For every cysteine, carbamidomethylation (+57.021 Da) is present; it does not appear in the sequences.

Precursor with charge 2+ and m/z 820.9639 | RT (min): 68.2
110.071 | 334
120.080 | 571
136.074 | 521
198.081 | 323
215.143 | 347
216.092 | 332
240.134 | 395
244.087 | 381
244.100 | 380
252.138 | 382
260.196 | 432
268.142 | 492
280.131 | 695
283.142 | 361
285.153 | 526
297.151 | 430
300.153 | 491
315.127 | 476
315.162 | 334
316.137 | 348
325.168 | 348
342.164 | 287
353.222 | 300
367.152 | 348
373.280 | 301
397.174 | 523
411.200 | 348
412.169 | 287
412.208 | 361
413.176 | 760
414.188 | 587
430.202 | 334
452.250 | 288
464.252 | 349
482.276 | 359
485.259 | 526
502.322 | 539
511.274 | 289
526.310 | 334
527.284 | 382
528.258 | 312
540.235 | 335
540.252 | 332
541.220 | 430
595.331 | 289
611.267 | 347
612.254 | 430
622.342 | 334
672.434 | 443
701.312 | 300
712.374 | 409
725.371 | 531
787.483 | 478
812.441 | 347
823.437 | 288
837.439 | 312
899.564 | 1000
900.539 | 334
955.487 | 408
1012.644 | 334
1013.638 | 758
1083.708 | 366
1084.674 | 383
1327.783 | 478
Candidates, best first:
- QSVDQALLNGLELLK [0.99]
Chemical formula: C72H125N19O24 | Matched intensity: 28% | Bond coverage: 7 of 14 | Taxon: Mus musculus | Observed mass: 1639.913 Da | Stretches of unproven order: Q1-V3, D4-A6, L8-N9, G10-L11, L14-K15
Matched peaks: {"y2 +LK": 260.196, "y3 +L": 373.280, "y4 +E": 502.322, "y6 +GL": 672.434, "y8 +LN": 899.564, "y9 +L": 1012.644, "b3 +QSV": 315.162, "b3-H2O": 297.151, "b5-H2O": 540.235, "b5-NH3": 541.220, "b6-H2O": 611.267, "b6-NH3": 612.254, "b8-H2O": 837.439, "parent-NH3²⁺": 812.441, "int LNG": 285.153, "int GLE": 300.153, "int DQA": 315.127}

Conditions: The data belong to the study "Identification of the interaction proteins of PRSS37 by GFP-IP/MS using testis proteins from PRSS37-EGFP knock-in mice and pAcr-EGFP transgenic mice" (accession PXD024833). The sample is from Mus musculus. Recorded for this sample: material: testis; genotype: PRSS37-EGFP knock-in heterozygous; extract: anti-GFP immunoprecipitation. Cleaved with trypsin. Instrument: TripleTOF 5600.